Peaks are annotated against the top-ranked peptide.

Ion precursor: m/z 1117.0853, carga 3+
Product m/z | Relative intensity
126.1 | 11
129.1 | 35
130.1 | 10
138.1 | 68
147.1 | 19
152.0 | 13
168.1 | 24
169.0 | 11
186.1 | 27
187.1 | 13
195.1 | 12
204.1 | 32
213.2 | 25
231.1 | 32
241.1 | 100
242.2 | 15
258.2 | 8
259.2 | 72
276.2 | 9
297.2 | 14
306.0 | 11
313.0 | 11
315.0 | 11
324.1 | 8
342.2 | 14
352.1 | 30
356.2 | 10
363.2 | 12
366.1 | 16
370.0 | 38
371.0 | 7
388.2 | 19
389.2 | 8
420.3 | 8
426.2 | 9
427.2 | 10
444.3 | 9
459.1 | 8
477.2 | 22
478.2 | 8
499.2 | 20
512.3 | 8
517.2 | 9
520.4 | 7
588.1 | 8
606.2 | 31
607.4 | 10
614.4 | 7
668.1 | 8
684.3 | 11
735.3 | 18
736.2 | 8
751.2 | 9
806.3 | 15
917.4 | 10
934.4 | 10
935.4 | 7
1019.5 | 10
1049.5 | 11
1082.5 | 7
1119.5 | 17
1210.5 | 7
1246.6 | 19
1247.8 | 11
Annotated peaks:
y(1)-H2O 129.1
y(1) 147.1
a(2) 231.1
b(2)-H2O 241.1
b(2) or b(4)++ 259.2
y(2) 276.2
b(6)++ 352.1
y(3) 363.2
b(3)-H2O 370.0
b(3)-H2O isotope 371.0
b(3) 388.2
y(4) 420.3
y(5) 477.2
y(5) isotope 478.2
b(4)-H2O 499.2
b(4) 517.2
y(6)-H2O 588.1
y(6) 606.2
y(7) 735.3
y(7) isotope 736.2
y(14)++ 751.2
y(8) 806.3
y(9)-NH3 917.4
y(9) 934.4
y(9) isotope 935.4
y(10) 1049.5
y(12)-H3PO4 1246.6
y(12)-H3PO4 isotope 1247.8
Likeliest peptide: EEEEEGQEEEEEEDEGVKS(ph)DQAEEGGSEK
Reliability: 99%
Mods: phosphorylation on S19
Chemical formula: C127H194N33O71P
Calculated mass: 3348.2322 Da
Matched intensity: 54%
From protein: Neurofilament medium polypeptide (Nefm, P08553)

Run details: Sample: Mus musculus. Source instrument: Orbitrap Fusion Lumos. MS2 resolution: low (0.5 m/z tolerance).